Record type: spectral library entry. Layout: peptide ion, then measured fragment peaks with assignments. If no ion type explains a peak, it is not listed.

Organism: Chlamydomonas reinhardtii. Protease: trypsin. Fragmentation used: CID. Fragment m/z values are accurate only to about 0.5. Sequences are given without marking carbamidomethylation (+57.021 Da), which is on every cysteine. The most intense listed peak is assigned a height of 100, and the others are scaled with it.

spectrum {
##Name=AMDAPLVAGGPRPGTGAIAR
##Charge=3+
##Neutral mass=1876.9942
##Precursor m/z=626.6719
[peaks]
[203.3,2] "b2"
[318.3,8] "b3"
[389.3,10] "b4"
[497.5,9] "y16 3+"
[555.4,9] "y12 2+"
[591.0,10] "y13 2+"
[608.3,14] "b13-H2O 2+"
[617.4,4] "b13 2+"
[745.5,68] "y16 2+"
[769.4,2] "b8"
[780.9,8] "y17 2+"
[838.8,100] "y18 2+"
}
Confidence: near certain

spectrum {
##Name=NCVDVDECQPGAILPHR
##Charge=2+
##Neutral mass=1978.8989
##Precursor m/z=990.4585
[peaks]
[409.2,47] "y3"
[522.3,34] "y4"
[635.4,15] "y5"
[860.5,100] "y8"
[861.5,51] "y8 iso1"
[964.4,22] "a8"
[981.3,18] "precursor-H2O 2+"
[1120.4,14] "b9"
[1148.6,27] "y10"
[1149.6,14] "y10 iso1"
[1277.7,28] "y11"
[1278.7,22] "y11 iso1"
[1392.7,38] "y12"
[1393.7,31] "y12 iso1"
[1458.6,18] "b13"
[1459.6,14] "b13 iso1"
[1491.7,15] "y13"
[1571.7,34] "b14"
[1572.7,28] "b14 iso1"
[1606.9,13] "y14"
[1607.9,15] "y14 iso1"
}
Confidence: near certain

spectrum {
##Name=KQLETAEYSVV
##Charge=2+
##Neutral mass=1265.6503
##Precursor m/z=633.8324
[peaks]
[499.3,7] "b4"
[566.4,100] "b10-H2O 2+"
[575.4,29] "b10 2+"
[596.3,6] "y5"
[600.4,4] "b5"
[624.5,34] "precursor-H2O 2+"
[768.3,7] "y7"
[800.4,7] "b7"
[963.5,7] "b8"
[1032.5,8] "b9-H2O"
[1050.5,11] "b9"
[1051.6,4] "b9 iso1"
[1149.6,4] "b10"
}
Confidence: near certain